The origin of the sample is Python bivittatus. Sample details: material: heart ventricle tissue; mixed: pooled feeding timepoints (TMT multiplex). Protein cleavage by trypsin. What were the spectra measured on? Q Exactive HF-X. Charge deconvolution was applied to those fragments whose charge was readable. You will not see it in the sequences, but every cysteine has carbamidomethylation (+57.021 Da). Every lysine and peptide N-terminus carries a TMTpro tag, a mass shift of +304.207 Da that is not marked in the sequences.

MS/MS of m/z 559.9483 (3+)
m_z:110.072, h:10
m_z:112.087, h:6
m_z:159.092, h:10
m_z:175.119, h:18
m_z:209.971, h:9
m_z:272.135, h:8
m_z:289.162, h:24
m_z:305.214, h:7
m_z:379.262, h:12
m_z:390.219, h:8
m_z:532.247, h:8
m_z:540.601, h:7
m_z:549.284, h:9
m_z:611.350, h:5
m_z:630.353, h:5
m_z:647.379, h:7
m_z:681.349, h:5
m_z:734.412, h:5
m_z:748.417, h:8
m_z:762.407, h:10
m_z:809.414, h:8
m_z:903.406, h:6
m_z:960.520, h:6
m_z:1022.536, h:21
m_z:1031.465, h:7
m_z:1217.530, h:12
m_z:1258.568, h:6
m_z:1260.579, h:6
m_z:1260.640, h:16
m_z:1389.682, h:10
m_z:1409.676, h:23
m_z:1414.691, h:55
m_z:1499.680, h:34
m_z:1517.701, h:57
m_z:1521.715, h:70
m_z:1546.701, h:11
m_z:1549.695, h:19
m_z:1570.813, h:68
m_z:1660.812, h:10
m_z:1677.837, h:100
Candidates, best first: {"RGEQQGWNENR": "confident, 99%"}
Modifications: only the fixed ones | Formula: C63[13C]7H109N23[15N]2O23 | Mass error: -4.3 ppm | Backbone bonds with an ion: 8 of 10 | From protein: Intracellular hyaluronan-binding protein 4-like (LOC103062818, A0A9F2R8T0) | Residues: 106-116 | Order taken from the database: G2-E3, Q5-G6
What each peak is:
m_z:110.072, h:10, id:?
m_z:112.087, h:6, id:immonium R-NH3
m_z:159.092, h:10, id:immonium W
m_z:175.119, h:18, id:y1
m_z:209.971, h:9, id:?
m_z:272.135, h:8, id:y2-NH3
m_z:289.162, h:24, id:y2
m_z:305.214, h:7, id:tag ion
m_z:379.262, h:12, id:?
m_z:390.219, h:8, id:?
m_z:532.247, h:8, id:y4
m_z:540.601, h:7, id:?
m_z:549.284, h:9, id:?
m_z:611.350, h:5, id:?
m_z:630.353, h:5, id:b3-NH3
m_z:647.379, h:7, id:b3
m_z:681.349, h:5, id:?
m_z:734.412, h:5, id:?
m_z:748.417, h:8, id:?
m_z:762.407, h:10, id:?
m_z:809.414, h:8, id:?
m_z:903.406, h:6, id:y7
m_z:960.520, h:6, id:b6
m_z:1022.536, h:21, id:?
m_z:1031.465, h:7, id:y8
m_z:1217.530, h:12, id:y10
m_z:1258.568, h:6, id:?
m_z:1260.579, h:6, id:?
m_z:1260.640, h:16, id:b8
m_z:1389.682, h:10, id:b9
m_z:1409.676, h:23, id:?
m_z:1414.691, h:55, id:?
m_z:1499.680, h:34, id:?
m_z:1517.701, h:57, id:?
m_z:1521.715, h:70, id:?
m_z:1546.701, h:11, id:?
m_z:1549.695, h:19, id:?
m_z:1570.813, h:68, id:?
m_z:1660.812, h:10, id:?
m_z:1677.837, h:100, id:precursor